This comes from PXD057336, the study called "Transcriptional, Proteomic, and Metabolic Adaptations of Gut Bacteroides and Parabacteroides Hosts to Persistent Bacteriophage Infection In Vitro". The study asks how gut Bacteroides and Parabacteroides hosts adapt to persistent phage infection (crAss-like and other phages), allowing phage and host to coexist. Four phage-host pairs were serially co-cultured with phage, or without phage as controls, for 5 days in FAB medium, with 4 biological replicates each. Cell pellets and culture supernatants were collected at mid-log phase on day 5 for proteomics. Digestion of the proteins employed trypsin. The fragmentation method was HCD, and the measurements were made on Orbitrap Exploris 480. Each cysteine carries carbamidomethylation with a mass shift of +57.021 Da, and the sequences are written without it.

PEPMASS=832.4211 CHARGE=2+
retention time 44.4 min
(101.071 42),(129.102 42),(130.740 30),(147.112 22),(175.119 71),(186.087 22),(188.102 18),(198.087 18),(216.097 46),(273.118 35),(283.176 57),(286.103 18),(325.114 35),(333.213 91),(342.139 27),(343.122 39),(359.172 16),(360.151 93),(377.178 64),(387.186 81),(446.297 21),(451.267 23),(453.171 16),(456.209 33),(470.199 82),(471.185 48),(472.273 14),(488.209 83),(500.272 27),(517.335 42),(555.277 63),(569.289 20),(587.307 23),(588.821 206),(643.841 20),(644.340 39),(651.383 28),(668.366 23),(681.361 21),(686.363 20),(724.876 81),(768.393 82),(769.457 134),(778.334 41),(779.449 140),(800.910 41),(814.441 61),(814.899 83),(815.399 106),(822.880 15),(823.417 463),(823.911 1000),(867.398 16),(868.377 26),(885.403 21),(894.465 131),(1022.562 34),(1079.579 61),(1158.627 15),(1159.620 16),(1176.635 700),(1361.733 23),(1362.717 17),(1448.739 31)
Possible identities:
  QSSGQPGKDGASLYIR - 99%
Formula: C70H114N22O25
Theoretical neutral mass: 1662.8325 Da
Mass error: -2.9 ppm
Share of listed intensity explained: 75%
Cleavages seen: 12 of 15
Protein: TonB-dependent receptor (DWX27_06675, A0AAQ0RTM9)
Observed mass: 1662.828 Da
Explained peaks: a1 (101.071); y1 (175.119); int. GQ (186.087); a2 (188.102); b2-18 (198.087); b2 (216.097); int. SGQ (273.118); int. PGK (283.176); b3-17 (286.103); b4-18 (342.139); b4-17 (343.122); b4 (360.151); b8-17^2 (377.178); y3 (451.267); b5-18 (470.199); b5-17 (471.185); b5 (488.209); y11^2 (588.821); y12-18^2 (643.841); y12-17^2 (644.340); y5 (651.383); y13^2 (681.361); y14^2 (724.876); y15^2 (768.393); prec-18^2 (823.417); prec-17^2 (823.911); b9-18 (867.398); b9-17 (868.377); b9 (885.403); y8 (894.465); y9 (1022.562); y10 (1079.579); y11-18 (1158.627); y11-17 (1159.620); y11 (1176.635); y14 (1448.739)